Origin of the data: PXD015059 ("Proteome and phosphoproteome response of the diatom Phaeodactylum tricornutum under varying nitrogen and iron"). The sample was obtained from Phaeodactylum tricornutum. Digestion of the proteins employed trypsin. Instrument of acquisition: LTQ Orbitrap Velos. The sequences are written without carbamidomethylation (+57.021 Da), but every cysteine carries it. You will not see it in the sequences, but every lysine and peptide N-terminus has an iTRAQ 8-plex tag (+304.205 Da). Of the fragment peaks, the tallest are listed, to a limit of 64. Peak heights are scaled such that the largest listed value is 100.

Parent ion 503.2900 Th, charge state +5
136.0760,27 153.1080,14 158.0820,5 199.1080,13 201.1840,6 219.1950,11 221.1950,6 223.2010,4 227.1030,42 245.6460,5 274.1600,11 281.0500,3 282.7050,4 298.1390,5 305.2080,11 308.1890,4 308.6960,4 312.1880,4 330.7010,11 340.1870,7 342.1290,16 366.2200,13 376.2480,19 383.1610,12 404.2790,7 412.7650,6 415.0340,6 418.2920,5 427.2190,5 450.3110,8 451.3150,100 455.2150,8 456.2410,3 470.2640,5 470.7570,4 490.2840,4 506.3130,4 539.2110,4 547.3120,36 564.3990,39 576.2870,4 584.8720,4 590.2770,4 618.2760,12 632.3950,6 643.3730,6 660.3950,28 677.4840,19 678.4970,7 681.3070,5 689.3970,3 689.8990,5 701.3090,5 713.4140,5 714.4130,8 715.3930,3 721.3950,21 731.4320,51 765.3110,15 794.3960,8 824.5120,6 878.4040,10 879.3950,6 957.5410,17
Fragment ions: imm(Y) (136.0760); internal PE-CO (199.1080); internal PE (227.1030); y2++ (282.7050); internal APE (298.1390); internal PEI (340.1870); internal PED (342.1290); b1 (376.2480); y4++ (412.7650); y1 (451.3150); internal IPED (455.2150); p-CH4SO^5 (490.2840); internal DLYM[Oxidation] (539.2110); b3 (547.3120); y2 (564.3990); internal PEDLY (618.2760); b4-NH3 (643.3730); b4 (660.3950); y3 (677.4840); internal PEIPED (681.3070); y9-CH4SO++ (689.3970); y9-CH4SO++ M+1 (689.8990); y9++ (721.3950); b5 (731.4320); internal PEDLYM[Oxidation] (765.3110); y4 (824.5120)
Putative peptide: ANGLAPEIPEDLYM[Oxidation]LIK at M+1
Assignment confidence: near certain, 99%
Other possibilities: n/a
Elemental formula: C100[13C]14H187N25[15N]2O33S | Calculated monoisotopic mass: 2510.3916 Da | Explained intensity: 66% | Cleavages seen: 9 of 16 | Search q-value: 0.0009 | From protein: Small ribosomal subunit protein uS15 N-terminal domain-containing protein (PTTT1_LOCUS1307, A0A8J9SX59) | Location: 77-93 | Measured neutral mass: 2511.414 Da (M+1 peak)